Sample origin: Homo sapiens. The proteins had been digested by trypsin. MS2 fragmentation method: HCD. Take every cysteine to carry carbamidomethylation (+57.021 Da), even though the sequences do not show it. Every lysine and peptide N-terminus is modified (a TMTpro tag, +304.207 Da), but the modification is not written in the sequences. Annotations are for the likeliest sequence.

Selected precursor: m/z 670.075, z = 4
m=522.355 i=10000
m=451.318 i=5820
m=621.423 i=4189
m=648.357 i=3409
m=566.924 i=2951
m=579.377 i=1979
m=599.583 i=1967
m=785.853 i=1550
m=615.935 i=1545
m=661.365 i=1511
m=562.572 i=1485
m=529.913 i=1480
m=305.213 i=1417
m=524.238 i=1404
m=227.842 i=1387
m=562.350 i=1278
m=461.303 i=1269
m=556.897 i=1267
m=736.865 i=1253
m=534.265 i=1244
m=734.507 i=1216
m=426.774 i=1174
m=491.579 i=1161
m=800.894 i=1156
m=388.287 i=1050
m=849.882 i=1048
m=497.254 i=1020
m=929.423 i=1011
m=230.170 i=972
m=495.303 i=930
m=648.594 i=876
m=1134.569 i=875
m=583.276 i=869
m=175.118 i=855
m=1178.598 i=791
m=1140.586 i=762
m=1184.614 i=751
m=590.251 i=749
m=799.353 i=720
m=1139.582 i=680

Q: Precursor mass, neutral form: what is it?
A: In daltons, 2676.271, from (m/z − 1.00728) × 4.

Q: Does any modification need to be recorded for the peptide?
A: Yes, the peptide bears phosphorylation on S4, phosphorylation on S6 and oxidation on M10.

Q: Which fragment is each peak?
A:
- y(1), 451.318
- y(2), 522.355
- y(3), 621.423
- y(4), 734.507
- b(2)++, 426.774
- b(3)++, 495.303
- b(8)+++, 556.897
- b(9)+++, 599.583
- b(10)+++, 648.594
- b(8)-H3PO4++, 785.853
- b(9)-H3PO4++, 849.882
- cleaved tag, 305.213

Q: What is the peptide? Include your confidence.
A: KDHS[Phospho]DS[Phospho]DDQM[Oxidation]LVAK
Reliability: very high
Other candidates: -

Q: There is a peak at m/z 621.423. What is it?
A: m/z 621.423 corresponds to y(3), i.e. the last 3 residues (VAK), charge 1+.

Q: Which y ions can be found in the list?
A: y1, y2, y3 and y4.

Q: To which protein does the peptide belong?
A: G patch domain-containing protein 2 (GPATCH2, Q9NW75), residues 112 to 125.